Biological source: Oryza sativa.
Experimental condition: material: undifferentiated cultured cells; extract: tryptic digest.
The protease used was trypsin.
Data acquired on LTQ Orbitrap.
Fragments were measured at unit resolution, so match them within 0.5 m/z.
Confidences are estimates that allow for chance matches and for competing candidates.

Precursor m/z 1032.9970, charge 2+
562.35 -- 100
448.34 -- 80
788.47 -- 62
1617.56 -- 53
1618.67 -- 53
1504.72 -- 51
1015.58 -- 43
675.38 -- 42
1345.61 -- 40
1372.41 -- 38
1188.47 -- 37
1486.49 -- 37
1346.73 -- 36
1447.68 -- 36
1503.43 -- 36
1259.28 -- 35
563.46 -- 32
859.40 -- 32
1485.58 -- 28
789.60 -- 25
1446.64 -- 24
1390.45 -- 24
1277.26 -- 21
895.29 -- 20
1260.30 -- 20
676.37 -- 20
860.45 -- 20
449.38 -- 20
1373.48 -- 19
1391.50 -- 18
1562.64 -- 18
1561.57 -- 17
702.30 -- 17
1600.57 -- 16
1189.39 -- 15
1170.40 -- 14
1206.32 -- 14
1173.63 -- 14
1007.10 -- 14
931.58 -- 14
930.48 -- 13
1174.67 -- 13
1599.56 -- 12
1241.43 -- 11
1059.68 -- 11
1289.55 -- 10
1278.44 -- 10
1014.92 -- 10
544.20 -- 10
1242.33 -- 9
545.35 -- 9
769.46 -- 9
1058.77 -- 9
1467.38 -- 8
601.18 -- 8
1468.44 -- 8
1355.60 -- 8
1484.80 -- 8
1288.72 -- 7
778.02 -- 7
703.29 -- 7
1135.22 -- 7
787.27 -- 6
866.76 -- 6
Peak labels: 448.34 -> y4+, 562.35 -> y5+ +N, 675.38 -> y6+ +L, 788.47 -> y7+ +L, 859.40 -> y8+ +A, 930.48 -> y9+ +A, 1058.77 -> y10+ +Q, 1173.63 -> y11+ +D, 1288.72 -> y12+ +D, 1345.61 -> y13+ +G, 1446.64 -> y14+ +T, 1561.57 -> y15+ +D, 866.76 -> y17++ +GL, 1007.10 -> b10+, 1135.22 -> b11+ +Q, 1206.32 -> b12+ +A, 1277.26 -> b13+ +A, 1390.45 -> b14+ +L, 1503.43 -> b15+ +L, 1617.56 -> b16+ +N, 544.20 -> y5-H2O+, 601.18 -> b6-H2O+, 702.30 -> b7-H2O+, 1188.47 -> b12-H2O+, 1485.58 -> b15-H2O+, 1599.56 -> b16-H2O+, 1600.57 -> b16-NH3+, 449.38 -> y4+ isotope, 563.46 -> y5+ isotope, 676.37 -> y6+ isotope, 703.29 -> b7-H2O+ isotope, 789.60 -> y7+ isotope, 860.45 -> y8+ isotope, 1174.67 -> y11+ isotope, 1278.44 -> b13+ isotope, 1346.73 -> y13+ isotope, 1391.50 -> b14+ isotope, 1562.64 -> y15+ isotope, 1618.67 -> b16+ isotope
Top hit: EFGGLDTGDDQAALLNPGFK
Est. probability: 99%
Lower-ranked matches: none close
Mods: none | Theoretical neutral mass: 2063.9800 Da | Precursor error: -0.3 ppm | Share of listed intensity explained: 69% | Cleavages seen: 13 of 19 | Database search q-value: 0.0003 | Order taken from the database: E1-G3, G4-L5, P17-K20